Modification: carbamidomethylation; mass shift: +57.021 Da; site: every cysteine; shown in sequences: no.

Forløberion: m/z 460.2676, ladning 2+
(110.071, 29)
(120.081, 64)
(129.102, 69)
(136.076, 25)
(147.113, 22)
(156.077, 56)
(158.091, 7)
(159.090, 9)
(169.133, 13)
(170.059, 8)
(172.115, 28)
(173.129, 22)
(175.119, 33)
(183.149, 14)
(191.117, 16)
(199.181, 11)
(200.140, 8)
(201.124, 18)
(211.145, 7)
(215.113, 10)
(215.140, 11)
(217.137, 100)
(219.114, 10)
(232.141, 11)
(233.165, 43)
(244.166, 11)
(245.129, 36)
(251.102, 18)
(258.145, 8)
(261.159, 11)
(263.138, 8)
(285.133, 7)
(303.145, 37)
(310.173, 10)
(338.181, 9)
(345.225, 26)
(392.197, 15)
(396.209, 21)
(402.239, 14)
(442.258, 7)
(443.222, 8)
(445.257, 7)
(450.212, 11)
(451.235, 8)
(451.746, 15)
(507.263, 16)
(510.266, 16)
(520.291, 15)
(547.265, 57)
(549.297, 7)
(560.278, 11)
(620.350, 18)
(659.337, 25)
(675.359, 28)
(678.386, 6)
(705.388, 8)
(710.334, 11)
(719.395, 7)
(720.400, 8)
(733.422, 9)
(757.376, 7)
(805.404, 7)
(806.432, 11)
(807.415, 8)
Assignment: LSGIFPSAK (prob. 99%)
PTMs: none; Chemical formula: C43H70N10O12; Theoretical neutral mass: 918.5175 Da; Error: +3.5 ppm; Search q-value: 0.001
Interpreted peaks: 120.081: imm(F), 129.102: y_1-H2O, 147.113: y_1, 173.129: a_2, 200.140: y_2-H2O, 201.124: b_2, 258.145: b_3, 402.239: y_4, 451.746: prec-NH3²⁺, 549.297: y_5, 719.395: y_7, 806.432: y_8

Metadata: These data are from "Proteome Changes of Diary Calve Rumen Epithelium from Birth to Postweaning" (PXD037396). Species of origin: Bos taurus. Experimental condition: strain: Holstein; material: rumen epithelium. Protease for the digest: trypsin. Precursors were fragmented using HCD; instrument: Q Exactive HF.